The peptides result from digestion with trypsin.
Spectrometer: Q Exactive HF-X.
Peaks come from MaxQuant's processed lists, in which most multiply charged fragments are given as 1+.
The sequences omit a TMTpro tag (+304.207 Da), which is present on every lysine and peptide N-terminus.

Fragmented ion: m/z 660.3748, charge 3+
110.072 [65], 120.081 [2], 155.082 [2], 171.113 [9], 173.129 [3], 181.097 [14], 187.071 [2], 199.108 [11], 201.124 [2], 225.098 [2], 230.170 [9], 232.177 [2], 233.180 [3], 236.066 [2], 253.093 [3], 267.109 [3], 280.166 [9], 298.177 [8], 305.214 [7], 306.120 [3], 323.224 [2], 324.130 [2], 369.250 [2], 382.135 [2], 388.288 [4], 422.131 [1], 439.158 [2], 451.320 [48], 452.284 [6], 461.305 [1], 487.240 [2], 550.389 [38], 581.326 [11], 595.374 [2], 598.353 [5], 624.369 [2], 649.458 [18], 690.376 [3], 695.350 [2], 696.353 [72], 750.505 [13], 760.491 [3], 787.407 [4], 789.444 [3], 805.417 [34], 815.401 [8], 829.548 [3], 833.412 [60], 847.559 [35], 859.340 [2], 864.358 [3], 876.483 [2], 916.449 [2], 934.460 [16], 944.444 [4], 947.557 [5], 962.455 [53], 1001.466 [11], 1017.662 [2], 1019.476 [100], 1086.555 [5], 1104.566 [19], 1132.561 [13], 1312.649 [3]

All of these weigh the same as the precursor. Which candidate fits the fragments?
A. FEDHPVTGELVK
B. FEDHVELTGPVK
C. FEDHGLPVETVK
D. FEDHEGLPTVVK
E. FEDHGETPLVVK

Best fit: D
How many b and y ions match? 6 for A, 6 for B, 6 for C, 13 for D and 8 for E.

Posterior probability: 0.99
Ion assignments: immonium H (110.072) | immonium F (120.081) | int. GL (171.113) | int. TV-CO (173.129) | int. PT-H2O (181.097) | int. EG (187.071) | int. PT (199.108) | int. TV (201.124) | int. DH-CO (225.098) | int. DH (253.093) | int. HE (267.109) | int. PTV-H2O (280.166) | int. PTV (298.177) | whole tag (305.214) | int. HEG-H2O (306.120) | int. HEG (324.130) | int. EDH (382.135) | int. DHEG (439.158) | y1 (451.320) | b1 (452.284) | y2 (550.389) | b2 (581.326) | y3 (649.458) | b3 (696.353) | y4 (750.505) | a4 (805.417) | b4-H2O (815.401) | y5-H2O (829.548) | b4 (833.412) | y5 (847.559) | a5 (934.460) | b5-H2O (944.444) | b5 (962.455) | b6-H2O (1001.466) | y7 (1017.662) | b6 (1019.476) | a7 (1104.566) | b7 (1132.561) | b9-H2O (1312.649)